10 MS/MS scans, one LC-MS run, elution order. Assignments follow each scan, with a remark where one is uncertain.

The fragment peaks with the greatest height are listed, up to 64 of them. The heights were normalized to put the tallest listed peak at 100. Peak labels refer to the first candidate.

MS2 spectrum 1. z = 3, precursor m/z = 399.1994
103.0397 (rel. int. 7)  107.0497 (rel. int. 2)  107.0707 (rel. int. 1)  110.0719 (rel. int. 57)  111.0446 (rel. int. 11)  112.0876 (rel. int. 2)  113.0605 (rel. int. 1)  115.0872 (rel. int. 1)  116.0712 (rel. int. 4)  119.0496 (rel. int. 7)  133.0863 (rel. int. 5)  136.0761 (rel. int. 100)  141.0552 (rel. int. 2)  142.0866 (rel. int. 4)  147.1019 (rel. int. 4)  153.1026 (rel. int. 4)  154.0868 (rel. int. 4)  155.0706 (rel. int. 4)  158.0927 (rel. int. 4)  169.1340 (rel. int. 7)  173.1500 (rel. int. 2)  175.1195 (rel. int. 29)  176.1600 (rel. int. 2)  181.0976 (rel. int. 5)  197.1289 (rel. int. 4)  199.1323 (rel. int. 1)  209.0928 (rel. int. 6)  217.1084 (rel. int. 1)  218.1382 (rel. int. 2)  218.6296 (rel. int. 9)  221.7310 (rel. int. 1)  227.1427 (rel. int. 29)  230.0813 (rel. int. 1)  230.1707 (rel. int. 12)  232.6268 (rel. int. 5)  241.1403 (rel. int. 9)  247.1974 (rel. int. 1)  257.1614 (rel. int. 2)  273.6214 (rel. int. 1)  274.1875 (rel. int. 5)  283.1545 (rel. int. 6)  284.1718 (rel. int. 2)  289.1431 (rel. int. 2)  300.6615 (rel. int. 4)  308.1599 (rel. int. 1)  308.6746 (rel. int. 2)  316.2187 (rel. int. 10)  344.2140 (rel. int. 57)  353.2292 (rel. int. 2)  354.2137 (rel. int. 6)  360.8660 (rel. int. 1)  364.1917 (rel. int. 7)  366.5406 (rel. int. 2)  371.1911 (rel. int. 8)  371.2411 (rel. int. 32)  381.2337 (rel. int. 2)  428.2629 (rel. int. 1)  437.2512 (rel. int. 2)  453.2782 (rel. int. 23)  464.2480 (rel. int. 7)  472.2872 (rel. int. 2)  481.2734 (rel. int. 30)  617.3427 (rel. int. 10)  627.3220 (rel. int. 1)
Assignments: 175.1195: y1 +R, 274.1875: y2 +V, 371.2411: y3 +P, 344.2140: b1 +[TMT6plex]-N, 481.2734: b2 +H, 241.1403: b2 2+, 158.0927: y1-NH3, 257.1614: y2-NH3, 353.2292: y3-H2O, 354.2137: y3-NH3, 617.3427: y5-H3PO4, 464.2480: b2-NH3, 232.6268: b2-NH3 2+, 364.1917: b4-H3PO4 2+, 316.2187: a1, 453.2782: a2, 366.5406: precursor-H3PO4 3+, 169.1340: internal PV-CO, 197.1289: internal PV, 110.0719: immonium H, 112.0876: immonium R-NH3, 136.0761: immonium Y, 230.1707: whole tag
First choice: [TMT6plex]-NHYT[Phospho]PVR
Certainty: 0.95
Precursor mass error: +1.2 ppm
Matched intensity: 73%
Species: Mus musculus
Order not fixed by the main ion series: Y3-T4

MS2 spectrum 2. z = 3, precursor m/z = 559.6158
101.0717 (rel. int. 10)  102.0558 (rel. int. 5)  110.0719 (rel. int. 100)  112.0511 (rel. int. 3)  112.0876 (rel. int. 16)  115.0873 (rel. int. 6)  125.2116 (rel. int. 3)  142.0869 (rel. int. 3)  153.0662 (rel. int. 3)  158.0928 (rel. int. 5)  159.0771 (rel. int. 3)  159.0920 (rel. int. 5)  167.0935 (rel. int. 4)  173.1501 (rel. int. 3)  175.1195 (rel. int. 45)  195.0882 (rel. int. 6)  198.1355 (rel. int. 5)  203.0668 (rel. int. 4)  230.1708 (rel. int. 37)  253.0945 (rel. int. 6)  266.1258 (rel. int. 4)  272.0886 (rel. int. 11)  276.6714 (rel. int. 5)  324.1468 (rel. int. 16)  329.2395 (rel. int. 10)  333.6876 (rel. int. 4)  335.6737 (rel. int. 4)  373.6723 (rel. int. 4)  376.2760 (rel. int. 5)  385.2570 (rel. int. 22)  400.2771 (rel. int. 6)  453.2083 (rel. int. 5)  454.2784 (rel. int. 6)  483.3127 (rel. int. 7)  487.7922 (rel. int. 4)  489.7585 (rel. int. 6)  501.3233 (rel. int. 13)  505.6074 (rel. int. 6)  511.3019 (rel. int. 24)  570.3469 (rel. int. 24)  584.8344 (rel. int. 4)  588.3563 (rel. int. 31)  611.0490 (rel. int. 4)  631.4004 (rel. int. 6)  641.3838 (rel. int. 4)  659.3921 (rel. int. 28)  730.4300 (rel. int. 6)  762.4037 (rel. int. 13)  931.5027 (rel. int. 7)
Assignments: 175.1195: y1 +R, 385.2570: y3 +PL, 373.6723: y6 2+ +HGS[Phospho], 329.2395: b1 +[TMT6plex]-V, 400.2771: b2 +A, 501.3233: b3 +T, 588.3563: b4 +S, 659.3921: b5 +A, 730.4300: b6 +A, 931.5027: b9 +SGG, 158.0928: y1-NH3, 454.2784: y4-H3PO4, 511.3019: y5-H3PO4, 762.4037: y8-H3PO4, 483.3127: b3-H2O, 570.3469: b4-H2O, 641.3838: b5-H2O, 631.4004: a5, 159.0771: internal SA, 167.0935: internal GH-CO, 195.0882: internal GH, 110.0719: immonium H, 112.0876: immonium R-NH3, 230.1708: whole tag
First choice: [TMT6plex]-VATSAASGGHGS[Phospho]PLR
Certainty: 0.99
Precursor mass error: +0.6 ppm
Matched intensity: 76%
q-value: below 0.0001
Species: Mus musculus
Order not fixed by the main ion series: S7-G9, H10-S12, P13-L14

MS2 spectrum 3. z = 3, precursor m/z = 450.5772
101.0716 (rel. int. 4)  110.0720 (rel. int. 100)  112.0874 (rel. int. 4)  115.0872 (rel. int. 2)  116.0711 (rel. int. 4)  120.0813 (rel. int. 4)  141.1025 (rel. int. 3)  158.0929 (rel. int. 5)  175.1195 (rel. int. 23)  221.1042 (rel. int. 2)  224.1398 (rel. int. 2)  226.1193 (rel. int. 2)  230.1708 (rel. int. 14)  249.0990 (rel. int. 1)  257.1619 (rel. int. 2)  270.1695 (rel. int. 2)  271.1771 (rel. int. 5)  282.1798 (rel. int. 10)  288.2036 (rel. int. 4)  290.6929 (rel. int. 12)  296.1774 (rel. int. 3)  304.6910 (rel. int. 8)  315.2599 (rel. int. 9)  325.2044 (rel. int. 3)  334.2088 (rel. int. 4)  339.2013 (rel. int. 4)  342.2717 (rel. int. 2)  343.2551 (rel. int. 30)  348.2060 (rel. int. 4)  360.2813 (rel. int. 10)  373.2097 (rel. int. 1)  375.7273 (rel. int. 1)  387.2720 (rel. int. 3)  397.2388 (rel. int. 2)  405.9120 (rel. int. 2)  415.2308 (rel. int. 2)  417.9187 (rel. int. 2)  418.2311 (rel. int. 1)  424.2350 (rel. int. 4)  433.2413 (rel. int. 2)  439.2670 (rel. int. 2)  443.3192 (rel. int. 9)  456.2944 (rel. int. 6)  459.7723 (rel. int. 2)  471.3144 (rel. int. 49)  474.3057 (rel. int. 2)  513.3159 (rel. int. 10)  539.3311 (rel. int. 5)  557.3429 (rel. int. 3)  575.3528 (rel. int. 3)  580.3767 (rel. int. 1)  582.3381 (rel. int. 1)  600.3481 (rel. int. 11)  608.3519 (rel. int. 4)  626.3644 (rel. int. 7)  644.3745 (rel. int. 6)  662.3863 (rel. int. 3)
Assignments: 175.1195: y1 +R, 288.2036: y2 +L, 387.2720: y3 +V, 474.3057: y4 +S, 575.3528: y5 +T, 343.2551: b1 +[TMT6plex]-L, 471.3144: b2 +Q, 304.6910: b3 2+ +H, 158.0929: y1-NH3, 271.1771: y2-NH3, 456.2944: y4-H2O, 557.3429: y5-H2O, 644.3745: y6-H3PO4, 296.1774: b3-NH3 2+, 339.2013: b4-H3PO4 2+, 433.2413: b6-H3PO4 2+, 315.2599: a1, 443.3192: a2, 580.3767: a3, 417.9187: precursor-H3PO4 3+, 101.0716: immonium Q, 110.0720: immonium H, 112.0874: immonium R-NH3, 230.1708: whole tag
First choice: [TMT6plex]-LQHS[Phospho]TSVLR
Certainty: 0.90
Not ruled out: [TMT6plex]-LQHST[Phospho]SVLR - 0.05
The peaks do not settle the modification site.
Precursor mass error: +2.3 ppm
Matched intensity: 70%
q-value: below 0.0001
Species: Mus musculus
Order not fixed by the main ion series: none

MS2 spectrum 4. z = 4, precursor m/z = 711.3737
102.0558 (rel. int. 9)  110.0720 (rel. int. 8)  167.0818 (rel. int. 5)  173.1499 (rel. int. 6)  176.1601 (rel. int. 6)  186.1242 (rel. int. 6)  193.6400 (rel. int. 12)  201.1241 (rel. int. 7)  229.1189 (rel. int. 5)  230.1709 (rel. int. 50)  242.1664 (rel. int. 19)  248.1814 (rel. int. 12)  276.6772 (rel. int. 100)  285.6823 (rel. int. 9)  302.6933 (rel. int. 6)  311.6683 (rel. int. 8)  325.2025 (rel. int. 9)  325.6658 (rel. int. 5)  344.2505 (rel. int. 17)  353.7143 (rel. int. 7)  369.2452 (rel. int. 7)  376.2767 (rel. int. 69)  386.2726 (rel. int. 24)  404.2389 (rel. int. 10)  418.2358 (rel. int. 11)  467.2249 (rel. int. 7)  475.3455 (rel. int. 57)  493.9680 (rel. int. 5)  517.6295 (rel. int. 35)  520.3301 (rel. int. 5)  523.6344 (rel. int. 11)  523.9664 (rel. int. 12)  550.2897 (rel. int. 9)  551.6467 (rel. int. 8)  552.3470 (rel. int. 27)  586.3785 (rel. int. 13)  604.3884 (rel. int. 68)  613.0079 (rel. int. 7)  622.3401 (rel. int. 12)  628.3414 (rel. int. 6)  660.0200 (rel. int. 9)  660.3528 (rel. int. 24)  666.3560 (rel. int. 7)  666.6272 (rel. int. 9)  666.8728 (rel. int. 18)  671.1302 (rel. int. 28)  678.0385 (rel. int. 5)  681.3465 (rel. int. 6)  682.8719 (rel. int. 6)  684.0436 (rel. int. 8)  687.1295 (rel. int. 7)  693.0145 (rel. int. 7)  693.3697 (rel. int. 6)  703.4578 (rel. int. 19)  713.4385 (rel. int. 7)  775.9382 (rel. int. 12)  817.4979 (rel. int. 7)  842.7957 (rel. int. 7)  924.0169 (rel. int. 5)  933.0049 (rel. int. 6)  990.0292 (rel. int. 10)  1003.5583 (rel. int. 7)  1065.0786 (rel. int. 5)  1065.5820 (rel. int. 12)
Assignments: 376.2767: y1 +K[TMT6plex], 475.3455: y2 +V, 604.3884: y3 +E, 703.4578: y4 +V, 817.4979: y5 +N, 386.2726: b1 +[TMT6plex]-R, 193.6400: b1 2+, 242.1664: b2 2+ +P, 325.6658: b3 2+ +S[Phospho], 467.2249: b6 2+ +PGE, 550.2897: b11 3+, 586.3785: y3-H2O, 552.3470: b3-H3PO4, 276.6772: b3-H3PO4 2+, 325.2025: b4-H3PO4 2+, 353.7143: b5-H3PO4 2+, 418.2358: b6-H3PO4 2+, 775.9382: b11-H3PO4 2+, 201.1241: internal EV-CO, 229.1189: internal EV, 102.0558: immonium E, 230.1709: whole tag
First choice: [TMT6plex]-RPS[Phospho]PGEVSK[TMT6plex]GDTM[Oxidation]ENVEVK[TMT6plex]
Certainty: 0.99
Precursor mass error: +3.7 ppm
Matched intensity: 58%
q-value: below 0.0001
Species: Mus musculus
Order not fixed by the main ion series: P4-E6, V7-D11, T12-E14

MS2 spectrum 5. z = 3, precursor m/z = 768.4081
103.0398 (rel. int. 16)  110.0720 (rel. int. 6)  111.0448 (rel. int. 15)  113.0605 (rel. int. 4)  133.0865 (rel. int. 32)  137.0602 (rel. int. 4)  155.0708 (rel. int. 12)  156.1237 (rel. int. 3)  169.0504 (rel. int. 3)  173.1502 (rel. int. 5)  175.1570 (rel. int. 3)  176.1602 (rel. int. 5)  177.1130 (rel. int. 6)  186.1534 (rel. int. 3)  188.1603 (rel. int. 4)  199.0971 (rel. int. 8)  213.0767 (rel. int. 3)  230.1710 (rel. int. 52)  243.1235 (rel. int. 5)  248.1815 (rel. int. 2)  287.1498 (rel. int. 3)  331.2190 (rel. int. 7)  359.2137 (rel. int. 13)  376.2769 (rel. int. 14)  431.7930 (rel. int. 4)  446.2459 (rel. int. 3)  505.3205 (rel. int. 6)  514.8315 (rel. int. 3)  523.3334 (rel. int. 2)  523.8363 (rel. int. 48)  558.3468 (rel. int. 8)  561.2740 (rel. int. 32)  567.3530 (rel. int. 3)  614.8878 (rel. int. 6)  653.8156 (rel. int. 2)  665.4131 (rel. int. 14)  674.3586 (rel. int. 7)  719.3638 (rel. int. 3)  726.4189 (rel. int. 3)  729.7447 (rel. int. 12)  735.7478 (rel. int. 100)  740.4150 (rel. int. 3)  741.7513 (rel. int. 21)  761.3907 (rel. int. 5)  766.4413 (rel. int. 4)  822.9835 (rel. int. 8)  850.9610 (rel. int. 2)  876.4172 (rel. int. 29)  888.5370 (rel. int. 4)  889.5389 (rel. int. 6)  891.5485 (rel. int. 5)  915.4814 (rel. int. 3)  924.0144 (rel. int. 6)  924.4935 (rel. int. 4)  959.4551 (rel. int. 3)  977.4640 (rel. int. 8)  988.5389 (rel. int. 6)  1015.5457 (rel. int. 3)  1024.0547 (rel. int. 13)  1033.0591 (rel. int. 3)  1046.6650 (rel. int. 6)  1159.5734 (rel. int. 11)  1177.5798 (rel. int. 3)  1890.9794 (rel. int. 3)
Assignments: 376.2769: y1 +K[TMT6plex], 505.3205: y2 +E, 431.7930: y3 2+ +K[TMT6plex], 1046.6650: y5 +PS, 523.8363: y5 2+, 359.2137: b1 +[TMT6plex]-E, 446.2459: b2 +S, 561.2740: b3 +D, 674.3586: b4 +L, 761.3907: b5 +S, 876.4172: b6 +D, 977.4640: b7 +T, 514.8315: y5-H2O 2+, 558.3468: y6-H3PO4 2+, 614.8878: y7-H3PO4 2+, 665.4131: y8-H3PO4 2+, 766.4413: y10-H3PO4 2+, 822.9835: y11-H3PO4 2+, 924.0144: y13-H3PO4 2+, 959.4551: b7-H2O, 1159.5734: b9-H3PO4, 850.9610: b12-H3PO4 2+, 915.4814: b13-H3PO4 2+, 331.2190: a1, 735.7478: precursor-H3PO4 3+, 230.1710: whole tag
First choice: [TMT6plex]-ESDLSDTLS[Phospho]PSK[TMT6plex]EK[TMT6plex]
Certainty: 0.99
Precursor mass error: +4.8 ppm
Matched intensity: 63%
Species: Mus musculus
Order not fixed by the main ion series: L8-S9, P10-S11

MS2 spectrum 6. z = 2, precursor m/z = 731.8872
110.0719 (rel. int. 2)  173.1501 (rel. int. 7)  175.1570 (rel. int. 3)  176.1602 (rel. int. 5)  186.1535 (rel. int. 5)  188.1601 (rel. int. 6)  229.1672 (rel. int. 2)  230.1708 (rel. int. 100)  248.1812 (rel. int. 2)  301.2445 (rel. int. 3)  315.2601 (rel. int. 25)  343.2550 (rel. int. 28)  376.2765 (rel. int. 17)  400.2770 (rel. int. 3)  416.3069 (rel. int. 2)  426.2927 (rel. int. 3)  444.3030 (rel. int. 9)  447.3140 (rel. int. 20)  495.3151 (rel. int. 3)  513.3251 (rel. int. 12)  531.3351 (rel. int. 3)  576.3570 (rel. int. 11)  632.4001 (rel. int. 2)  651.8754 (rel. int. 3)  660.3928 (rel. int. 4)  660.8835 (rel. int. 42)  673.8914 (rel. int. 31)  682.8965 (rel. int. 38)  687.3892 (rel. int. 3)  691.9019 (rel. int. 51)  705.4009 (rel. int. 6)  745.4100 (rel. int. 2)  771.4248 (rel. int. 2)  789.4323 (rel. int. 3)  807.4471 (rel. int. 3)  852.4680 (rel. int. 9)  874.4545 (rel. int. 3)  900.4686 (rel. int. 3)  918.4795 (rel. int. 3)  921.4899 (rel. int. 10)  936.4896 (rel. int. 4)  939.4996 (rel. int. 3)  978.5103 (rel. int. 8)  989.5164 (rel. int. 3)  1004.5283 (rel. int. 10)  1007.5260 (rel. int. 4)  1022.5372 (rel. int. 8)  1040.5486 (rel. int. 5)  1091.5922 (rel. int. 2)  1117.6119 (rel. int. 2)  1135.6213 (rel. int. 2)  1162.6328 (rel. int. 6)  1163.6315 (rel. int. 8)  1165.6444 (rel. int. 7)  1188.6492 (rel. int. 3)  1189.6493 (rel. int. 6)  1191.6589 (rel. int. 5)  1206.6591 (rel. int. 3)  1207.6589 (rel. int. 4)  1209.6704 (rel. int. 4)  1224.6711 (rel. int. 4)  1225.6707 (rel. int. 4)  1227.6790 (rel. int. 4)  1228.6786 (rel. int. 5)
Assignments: 376.2765: y1 +K[TMT6plex], 447.3140: y2 +A, 576.3570: y3 +E, 705.4009: y4 +E, 852.4680: y5 +F, 343.2550: b1 +[TMT6plex]-I, 444.3030: b2 +T, 687.3892: y4-H2O, 921.4899: y6-H3PO4, 1022.5372: y7-H3PO4, 426.2927: b2-H2O, 513.3251: b3-H3PO4, 660.3928: b4-H3PO4, 789.4323: b5-H3PO4, 918.4795: b6-H3PO4, 989.5164: b7-H3PO4, 315.2601: a1, 416.3069: a2, 682.8965: precursor-H3PO4 2+, 230.1708: whole tag
First choice: [TMT6plex]-ITS[Phospho]FEEAK[TMT6plex]
Certainty: 0.95
Not ruled out: [TMT6plex]-IT[Phospho]SFEEAK[TMT6plex] - 0.05
The peaks do not settle the modification site.
Precursor mass error: +5.2 ppm
Matched intensity: 52%
Species: Mus musculus
Order not fixed by the main ion series: none

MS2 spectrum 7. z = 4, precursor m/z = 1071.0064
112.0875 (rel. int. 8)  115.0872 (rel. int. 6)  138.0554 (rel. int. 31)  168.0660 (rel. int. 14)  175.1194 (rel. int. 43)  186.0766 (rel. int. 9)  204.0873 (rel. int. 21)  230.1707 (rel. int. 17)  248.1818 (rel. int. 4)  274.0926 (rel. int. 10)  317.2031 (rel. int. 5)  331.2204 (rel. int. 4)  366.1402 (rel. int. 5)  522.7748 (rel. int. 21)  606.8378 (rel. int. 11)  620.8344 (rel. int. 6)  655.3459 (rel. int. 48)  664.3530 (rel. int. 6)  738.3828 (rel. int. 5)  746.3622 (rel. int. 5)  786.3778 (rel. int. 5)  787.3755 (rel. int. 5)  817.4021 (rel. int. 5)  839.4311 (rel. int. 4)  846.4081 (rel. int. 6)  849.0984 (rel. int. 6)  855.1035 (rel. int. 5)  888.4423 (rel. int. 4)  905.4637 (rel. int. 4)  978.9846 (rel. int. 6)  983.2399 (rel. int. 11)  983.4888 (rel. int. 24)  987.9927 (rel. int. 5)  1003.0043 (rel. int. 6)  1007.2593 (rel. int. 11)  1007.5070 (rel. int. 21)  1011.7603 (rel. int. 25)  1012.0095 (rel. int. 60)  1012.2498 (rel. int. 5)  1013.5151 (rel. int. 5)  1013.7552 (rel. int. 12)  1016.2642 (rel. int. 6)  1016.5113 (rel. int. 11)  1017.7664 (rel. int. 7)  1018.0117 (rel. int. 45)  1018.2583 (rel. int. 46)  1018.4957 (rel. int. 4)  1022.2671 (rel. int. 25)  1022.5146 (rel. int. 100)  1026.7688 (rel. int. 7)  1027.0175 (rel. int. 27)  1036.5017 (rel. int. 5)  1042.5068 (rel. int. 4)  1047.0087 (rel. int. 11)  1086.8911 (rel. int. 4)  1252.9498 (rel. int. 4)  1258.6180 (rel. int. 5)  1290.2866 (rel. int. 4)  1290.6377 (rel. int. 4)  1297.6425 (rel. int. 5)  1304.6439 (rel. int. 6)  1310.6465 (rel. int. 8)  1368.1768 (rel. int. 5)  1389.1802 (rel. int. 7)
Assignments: 175.1194: y1 +R, 331.2204: y2 +R, 846.4081: y6, 317.2031: b1 +[TMT6plex]-S, 746.3622: b8, 817.4021: b9 +A, 888.4423: b10 +A, 522.7748: b11 2+ +R, 620.8344: b13 2+ +PV, 1297.6425: y10-H2O, 655.3459: b14-H3PO4 2+, 787.3755: b16-H3PO4 2+, 112.0875: immonium R-NH3, 230.1707: whole tag
First choice: [TMT6plex]-SGGGSGGGAARPVS[Phospho]PS[Phospho]PSVLSEGRNEPELQLDEEQERR
Certainty: 0.55
Not ruled out: [TMT6plex]-SGGGSGGGAARPVS[Phospho]PSPSVLS[Phospho]EGRNEPELQLDEEQERR - 0.10; [TMT6plex]-SGGGSGGGAARPVS[Phospho]PSPS[Phospho]VLSEGRNEPELQLDEEQERR - 0.10; [TMT6plex]-SGGGSGGGAARPVSPS[Phospho]PSVLS[Phospho]EGRNEPELQLDEEQERR - 0.05
The peaks do not settle the modification site.
Species: Mus musculus

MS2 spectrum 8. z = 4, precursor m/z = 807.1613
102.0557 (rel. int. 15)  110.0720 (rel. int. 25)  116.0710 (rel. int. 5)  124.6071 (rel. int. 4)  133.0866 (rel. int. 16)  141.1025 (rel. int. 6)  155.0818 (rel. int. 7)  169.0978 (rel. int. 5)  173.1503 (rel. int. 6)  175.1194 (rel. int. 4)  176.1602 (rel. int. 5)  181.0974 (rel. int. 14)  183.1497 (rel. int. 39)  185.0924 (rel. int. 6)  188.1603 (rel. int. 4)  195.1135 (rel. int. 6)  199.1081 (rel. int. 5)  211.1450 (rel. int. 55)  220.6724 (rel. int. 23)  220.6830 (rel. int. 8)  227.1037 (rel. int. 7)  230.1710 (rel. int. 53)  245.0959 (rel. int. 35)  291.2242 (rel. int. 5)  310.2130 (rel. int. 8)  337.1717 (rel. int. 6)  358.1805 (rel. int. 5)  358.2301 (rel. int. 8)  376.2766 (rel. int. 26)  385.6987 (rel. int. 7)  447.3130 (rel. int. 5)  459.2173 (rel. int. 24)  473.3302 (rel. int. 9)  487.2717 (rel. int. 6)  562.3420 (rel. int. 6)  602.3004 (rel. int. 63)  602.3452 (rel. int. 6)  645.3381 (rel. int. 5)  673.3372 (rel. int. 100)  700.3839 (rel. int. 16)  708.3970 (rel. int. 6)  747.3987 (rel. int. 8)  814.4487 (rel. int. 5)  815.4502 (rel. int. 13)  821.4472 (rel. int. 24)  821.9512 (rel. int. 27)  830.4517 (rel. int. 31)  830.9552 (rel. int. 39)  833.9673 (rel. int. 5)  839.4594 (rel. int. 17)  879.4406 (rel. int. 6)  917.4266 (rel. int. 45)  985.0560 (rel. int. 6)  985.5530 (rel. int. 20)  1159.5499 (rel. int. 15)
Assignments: 376.2766: y1 +K[TMT6plex], 562.3420: y3 +GE, 879.4406: y11 2+, 358.2301: b1 +[TMT6plex]-Q, 487.2717: b2 +E, 602.3004: b3 +D, 673.3372: b4 +A, 917.4266: b6 +PM[Oxidation], 1159.5499: b8 +IE, 830.4517: y11-H3PO4 2+, 985.0560: y14-H3PO4 2+, 645.3381: a4, 310.2130: internal PLV, 358.1805: internal PM[Oxidation]I, 814.4487: internal PEETK[TMT6plex], 102.0557: immonium E, 230.1710: whole tag, 830.9552: y11-H3PO4 2+ M+1
First choice: [TMT6plex]-QEDAPM[Oxidation]IEPLVPEETK[TMT6plex]QSS[Phospho]GEK[TMT6plex]
Certainty: 0.40
Not ruled out: [TMT6plex]-QEDAPM[Oxidation]IEPLVPEETK[TMT6plex]QS[Phospho]SGEK[TMT6plex] - 0.35; [TMT6plex]-QEDAPM[Oxidation]IEPLVPEET[Phospho]K[TMT6plex]QSSGEK[TMT6plex] - 0.15
The peaks do not settle the modification site.
Species: Mus musculus

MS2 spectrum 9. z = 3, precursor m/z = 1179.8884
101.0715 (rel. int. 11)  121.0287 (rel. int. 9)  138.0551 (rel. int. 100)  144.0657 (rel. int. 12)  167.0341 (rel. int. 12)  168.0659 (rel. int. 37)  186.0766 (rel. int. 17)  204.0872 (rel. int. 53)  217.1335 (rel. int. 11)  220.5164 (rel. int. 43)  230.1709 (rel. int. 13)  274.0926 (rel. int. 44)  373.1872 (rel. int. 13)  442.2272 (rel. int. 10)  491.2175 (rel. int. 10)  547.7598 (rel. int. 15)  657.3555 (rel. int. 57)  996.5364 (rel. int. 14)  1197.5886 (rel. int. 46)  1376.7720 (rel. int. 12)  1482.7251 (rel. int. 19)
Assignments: 1197.5886: y12, 1482.7251: y15 +GLD, 491.2175: b6 2+, 547.7598: b7 2+ +I, 657.3555: b4-H3PO4, 442.2272: b6-H3PO4 2+, 996.5364: b7-H3PO4, 373.1872: internal PFQ, 101.0715: immonium Q, 230.1709: whole tag
First choice: [TMT6plex]-RSDS[Phospho]PEIPFQAATGSSDGLDSSSSGNSFVGLR
Certainty: 0.50
Not ruled out: [TMT6plex]-RS[Phospho]DSPEIPFQAATGSSDGLDSSSSGNSFVGLR - 0.10
The peaks do not settle the modification site.

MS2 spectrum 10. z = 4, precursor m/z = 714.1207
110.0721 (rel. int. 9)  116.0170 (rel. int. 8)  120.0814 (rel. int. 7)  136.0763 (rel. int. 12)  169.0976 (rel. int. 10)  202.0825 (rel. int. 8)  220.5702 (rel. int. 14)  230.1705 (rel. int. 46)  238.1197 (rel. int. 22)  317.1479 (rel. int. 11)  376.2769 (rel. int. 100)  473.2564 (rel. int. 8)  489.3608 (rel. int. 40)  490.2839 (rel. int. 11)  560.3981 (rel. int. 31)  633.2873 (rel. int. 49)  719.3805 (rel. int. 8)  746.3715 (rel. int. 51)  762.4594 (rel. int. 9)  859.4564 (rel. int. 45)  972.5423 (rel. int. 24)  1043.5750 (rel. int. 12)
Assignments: 376.2769: y1 +K[TMT6plex], 489.3608: y2 +L, 560.3981: y3 +A, 762.4594: y5 +SD, 473.2564: b2 +[TMT6plex]-EN, 633.2873: b3 +C[Carbamidomethyl], 746.3715: b4 +L, 859.4564: b5 +I, 972.5423: b6 +L, 1043.5750: b7 +A, 169.0976: internal PA, 202.0825: internal NS, 230.1705: whole tag
First choice: [TMT6plex]-ENC[Carbamidomethyl]LILAVS[Phospho]PANSDLANSDALK[TMT6plex]
Certainty: 0.70
Not ruled out: [TMT6plex]-ENC[Carbamidomethyl]LILAVSPANS[Phospho]DLANSDALK[TMT6plex] - 0.15
The peaks do not settle the modification site.
Species: Mus musculus

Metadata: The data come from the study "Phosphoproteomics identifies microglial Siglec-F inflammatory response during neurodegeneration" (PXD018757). The sample under study is from Mus musculus. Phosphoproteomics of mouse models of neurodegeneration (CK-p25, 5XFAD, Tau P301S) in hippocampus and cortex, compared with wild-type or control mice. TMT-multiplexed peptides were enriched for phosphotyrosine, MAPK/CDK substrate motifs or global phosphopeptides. Experimental condition: method: TMT labelled, phosphopeptide enrichment, LC-MS/MS. The enzyme used for digestion was trypsin. The spectra were recorded with HCD fragmentation.